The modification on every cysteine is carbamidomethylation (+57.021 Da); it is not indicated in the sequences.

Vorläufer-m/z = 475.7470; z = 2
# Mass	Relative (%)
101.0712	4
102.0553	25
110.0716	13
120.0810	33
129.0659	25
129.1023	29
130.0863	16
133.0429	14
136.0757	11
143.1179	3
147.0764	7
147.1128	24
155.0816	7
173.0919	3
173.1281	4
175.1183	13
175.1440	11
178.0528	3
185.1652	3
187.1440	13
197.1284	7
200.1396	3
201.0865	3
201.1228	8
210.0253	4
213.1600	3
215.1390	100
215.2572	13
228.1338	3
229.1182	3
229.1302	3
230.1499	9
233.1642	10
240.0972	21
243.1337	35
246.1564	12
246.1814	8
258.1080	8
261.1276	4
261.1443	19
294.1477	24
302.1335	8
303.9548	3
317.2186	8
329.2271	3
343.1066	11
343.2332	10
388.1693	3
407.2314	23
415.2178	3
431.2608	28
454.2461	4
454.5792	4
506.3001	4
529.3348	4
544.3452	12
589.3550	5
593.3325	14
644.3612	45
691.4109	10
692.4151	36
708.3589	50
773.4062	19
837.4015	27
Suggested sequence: LEDSVLM[+15.9949]K
Probability correct: 99%
Other contenders: nothing close
Molecular formula: C40H71N9O15S
Calculated mass: 949.4790 Da
Precursor mass error: +0.4 ppm
Bonds covered: 7 of 7
From protein: Rho GTPase-activating protein 21 (Arhgap21, Q6DFV3)
Residues: 458-465
Organism: Mus musculus
Measured neutral mass: 949.479 Da
Peaks accounted for:
m/z 147.1128: y1
m/z 294.1477: y2
m/z 407.2314: y3
m/z 506.3001: y4
m/z 593.3325: y5
m/z 708.3589: y6
m/z 837.4015: y7
m/z 243.1337: b2
m/z 129.1023: y1-H2O
m/z 130.0863: y1-NH3
m/z 230.1499: y2-CH4SO
m/z 343.2332: y3-CH4SO
m/z 529.3348: y5-CH4SO
m/z 644.3612: y6-CH4SO
m/z 773.4062: y7-CH4SO
m/z 215.1390: a2
m/z 302.1335: DSV internal
m/z 415.2178: DSVL internal
m/z 102.0553: imm(E)

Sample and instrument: Organism(s): Mus musculus. The study seeks RNA-binding proteins that prefer m6A-modified RNA, using a biotinylated RNA bait from a known m6A site in the Dlg4 (PSD-95) mRNA 3'-UTR. Lysates of a mouse hippocampal cell line were pulled down with m6A-RNA, unmodified A-RNA or no RNA, and the eluates were compared by proteomics. Recorded for this sample: strain: mHippoE-2; material: hippocampal cell line lysate; extract: RNA pulldown, streptavidin-agarose, biotin elution. The protease here was trypsin. Mass spectrometer used: Q Exactive HF.